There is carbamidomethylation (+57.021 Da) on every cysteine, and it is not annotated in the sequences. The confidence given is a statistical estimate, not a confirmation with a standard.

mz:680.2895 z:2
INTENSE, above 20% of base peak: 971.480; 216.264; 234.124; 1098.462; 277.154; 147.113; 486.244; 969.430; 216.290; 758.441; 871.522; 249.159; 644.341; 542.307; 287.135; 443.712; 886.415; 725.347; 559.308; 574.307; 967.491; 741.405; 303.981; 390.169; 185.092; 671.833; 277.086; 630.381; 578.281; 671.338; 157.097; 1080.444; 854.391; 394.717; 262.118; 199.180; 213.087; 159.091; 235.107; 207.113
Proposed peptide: NFEDEFGTASDK
Conf.: 99%
PTMs: none; Elemental formula: C58H82N14O24; Calculated monoisotopic mass: 1358.5626 Da; Bonds covered: 6 of 11; Source protein: Crooked neck-like protein 1 (CRNKL1, F1MZT2); Position in protein: 599-610; Protein's organism: Bos taurus; Measured neutral mass: 1358.564 Da; Order not shown by the fragments: N1-F2, G7-D11
Fragment matches: y1 = 147.11, a2 = 234.12, b2 = 262.12, y6 = 578.28, y7 = 725.35, y8 = 854.39, y9 = 969.43, y10 = 1098.46

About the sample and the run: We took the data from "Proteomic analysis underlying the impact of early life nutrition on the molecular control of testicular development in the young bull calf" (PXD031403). The sample was obtained from Bos taurus. The sample: material: testes parenchyma. Proteins were digested with trypsin. Spectra were recorded on Q Exactive using HCD fragmentation.